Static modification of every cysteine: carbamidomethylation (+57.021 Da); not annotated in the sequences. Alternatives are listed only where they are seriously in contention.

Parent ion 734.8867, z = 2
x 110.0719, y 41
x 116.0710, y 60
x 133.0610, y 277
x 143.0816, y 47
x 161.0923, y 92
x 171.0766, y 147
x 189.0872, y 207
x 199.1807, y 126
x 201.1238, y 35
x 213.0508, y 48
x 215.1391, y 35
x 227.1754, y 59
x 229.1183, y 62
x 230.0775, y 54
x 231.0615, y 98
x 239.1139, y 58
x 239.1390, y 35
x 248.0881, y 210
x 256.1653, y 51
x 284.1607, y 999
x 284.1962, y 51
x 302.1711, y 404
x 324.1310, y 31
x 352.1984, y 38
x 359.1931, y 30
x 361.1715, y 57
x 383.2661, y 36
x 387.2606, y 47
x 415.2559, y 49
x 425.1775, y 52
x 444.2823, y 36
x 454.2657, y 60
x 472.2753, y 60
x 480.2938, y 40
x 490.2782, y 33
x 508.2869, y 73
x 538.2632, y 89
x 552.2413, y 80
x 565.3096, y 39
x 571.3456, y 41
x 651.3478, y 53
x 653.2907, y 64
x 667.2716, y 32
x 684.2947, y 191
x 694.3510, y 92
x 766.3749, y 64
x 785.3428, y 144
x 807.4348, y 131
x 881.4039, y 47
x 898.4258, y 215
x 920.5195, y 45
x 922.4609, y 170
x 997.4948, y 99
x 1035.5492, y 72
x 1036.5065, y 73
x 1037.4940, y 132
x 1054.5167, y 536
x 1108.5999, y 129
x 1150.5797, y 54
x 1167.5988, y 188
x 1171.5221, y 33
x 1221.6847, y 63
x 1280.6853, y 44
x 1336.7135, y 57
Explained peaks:
  110.0719 immonium H
  133.0610 y1
  161.0923 a2
  171.0766 b2-H2O
  189.0872 b2
  199.1807 int(LL-CO)
  201.1238 int(LD-CO)
  215.1391 int(TL)
  227.1754 int(LL)
  229.1183 int(LD)
  230.0775 y2-H2O
  231.0615 y2-NH3
  239.1139 int(TH)
  248.0881 y2
  284.1607 b3-H2O
  284.1962 int(LLG)
  302.1711 b3
  324.1310 int(HGE)
  352.1984 int(LTH)
  361.1715 y3
  383.2661 int(LLGV)
  387.2606 a4
  415.2559 b4
  425.1775 int(THGE)
  444.2823 a5
  454.2657 b5-H2O
  472.2753 b5
  490.2782 b10²⁺
  571.3456 b6
  667.2716 y6-NH3
  684.2947 y6
  785.3428 y7
  881.4039 y8-NH3
  898.4258 y8
  997.4948 y9
  1036.5065 y10-H2O
  1037.4940 y10-NH3
  1054.5167 y10
  1108.5999 b11
  1150.5797 y11-NH3
  1167.5988 y11
  1221.6847 b12
  1280.6853 y12
  1336.7135 b13
Shortlist:
1. STLLGVLTHGELDN: very strong, 99%
Modified residues: none
Chemical formula: C63H105N17O23
Calculated mass: 1467.7569 Da
Error: +1.3 ppm
Matched intensity: 81%
Backbone bonds with an ion: 11 of 13
Order taken from the database: S1-T2, H9-G10

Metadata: Source organism: Homo sapiens. Experimental condition: material: bladder tissue; method: LC-MS/MS, Q Exactive HF. Ions fragmented via HCD.